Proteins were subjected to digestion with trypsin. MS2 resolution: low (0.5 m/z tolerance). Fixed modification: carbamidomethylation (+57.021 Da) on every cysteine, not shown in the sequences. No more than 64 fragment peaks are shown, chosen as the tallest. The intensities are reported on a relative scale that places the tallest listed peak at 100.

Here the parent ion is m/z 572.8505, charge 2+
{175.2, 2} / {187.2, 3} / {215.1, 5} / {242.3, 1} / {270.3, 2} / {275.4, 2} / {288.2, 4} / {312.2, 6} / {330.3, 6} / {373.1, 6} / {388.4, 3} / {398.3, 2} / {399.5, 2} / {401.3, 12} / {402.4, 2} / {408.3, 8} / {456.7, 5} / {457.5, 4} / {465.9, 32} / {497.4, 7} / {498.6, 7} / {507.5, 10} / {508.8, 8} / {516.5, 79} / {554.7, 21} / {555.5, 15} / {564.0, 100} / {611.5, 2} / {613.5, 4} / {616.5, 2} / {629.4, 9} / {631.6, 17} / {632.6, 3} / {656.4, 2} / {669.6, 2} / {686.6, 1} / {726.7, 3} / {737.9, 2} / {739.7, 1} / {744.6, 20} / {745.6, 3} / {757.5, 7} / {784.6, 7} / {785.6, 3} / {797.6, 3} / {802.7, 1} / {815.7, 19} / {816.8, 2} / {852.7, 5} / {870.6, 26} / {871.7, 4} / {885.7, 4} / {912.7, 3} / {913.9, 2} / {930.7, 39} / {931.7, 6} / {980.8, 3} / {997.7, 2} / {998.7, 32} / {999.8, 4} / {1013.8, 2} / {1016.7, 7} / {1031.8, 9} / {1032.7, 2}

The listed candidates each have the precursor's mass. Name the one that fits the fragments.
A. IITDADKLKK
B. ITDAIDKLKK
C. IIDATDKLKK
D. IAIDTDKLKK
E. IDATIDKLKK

B; ITDAIDKLKK.

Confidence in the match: very strong
Identified fragments:
parent-H2O 2+	564.0
y4	516.5
y8	930.7
b9	998.7
y8 2+	465.9
b8	870.6
y6	744.6
y7	815.7
y5	631.6
b4	401.3
y9-H2O 2+	507.5
b6	629.4
y9	1031.8
y7 2+	408.3
y4-H2O	498.6
b7	757.5
b3-H2O	312.2
b3	330.3
y8 iso1	931.7
b8-H2O	852.7
b2	215.1
y5-H2O	613.5
b9 iso1	999.8
b8 iso1	871.7
a2	187.2
y7-H2O	797.6
y8-H2O	912.7
y5 iso1	632.6
y6 iso1	745.6
y3	388.4
b9-H2O	980.8
b4 iso1	402.4
y7 iso1	816.8
y9 iso1	1032.7
y2	275.4
y8-H2O iso1	913.9